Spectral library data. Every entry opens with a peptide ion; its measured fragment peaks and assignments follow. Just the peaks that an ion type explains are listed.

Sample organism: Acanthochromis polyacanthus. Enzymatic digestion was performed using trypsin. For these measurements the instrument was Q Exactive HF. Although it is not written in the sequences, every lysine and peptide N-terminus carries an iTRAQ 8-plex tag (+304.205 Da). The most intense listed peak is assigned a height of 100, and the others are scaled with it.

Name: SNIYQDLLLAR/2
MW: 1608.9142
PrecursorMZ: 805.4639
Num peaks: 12
136.08 21 Imm-Y
158.09 14 y1-NH3
175.12 100 y1
246.16 13 y2
305.21 33 whole tag
392.24 26 b1
506.29 29 b2
585.41 64 y5
619.37 22 b3
991.56 27 y8
1025.52 25 b6
1218.69 20 y10
Conf.: almost certain, 99%

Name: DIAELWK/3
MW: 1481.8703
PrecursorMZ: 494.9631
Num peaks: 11
102.06 24 Imm-E
159.09 95 Imm-W
201.09 9 int. AE
305.21 22 whole tag
420.24 62 b1
451.32 100 y1
505.32 7 a2
533.32 41 b2
604.36 37 b3
637.39 34 y2
733.40 55 b4
Conf.: almost certain, 99%

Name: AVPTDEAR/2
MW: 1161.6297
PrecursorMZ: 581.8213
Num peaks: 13
158.09 16 y1-NH3
175.12 58 y1
246.16 92 y2
314.13 7 int. PTD
348.25 8 a1
375.20 52 y3
376.25 100 b1
443.17 7 int. PTDE
447.32 8 a2
475.32 60 b2
671.30 13 y6-NH3
688.33 63 y6
787.39 28 y7
Conf.: almost certain, 99%

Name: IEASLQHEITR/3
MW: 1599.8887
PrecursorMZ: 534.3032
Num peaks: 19
101.07 15 Imm-Q
102.06 9 Imm-E
110.07 100 Imm-H
158.09 7 y1-NH3
175.12 30 y1
267.11 9 int. HE
276.17 8 y2
305.21 17 whole tag
389.25 16 y3
418.29 32 b1
518.29 21 y4
547.34 24 b2
618.37 18 b3
655.35 30 y5
687.39 17 b4-H2O
705.41 16 b4
766.38 9 y6-NH3
783.41 16 y6
946.54 8 b6
Conf.: almost certain, 99%

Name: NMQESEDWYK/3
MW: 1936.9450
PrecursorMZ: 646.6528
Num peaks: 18
102.06 10 Imm-E
104.05 10 Imm-M
136.08 34 Imm-Y
159.09 100 Imm-W
199.07 8 int. ES-H2O
217.08 8 int. ES
305.21 15 whole tag
332.11 8 int. SED
419.25 43 b1
451.31 73 y1
522.30 6 a2
550.29 18 b2
614.38 47 y2
678.35 20 b3
800.46 8 y3
807.39 13 b4
1023.47 6 b6
1138.50 31 b7
Conf.: almost certain, 99%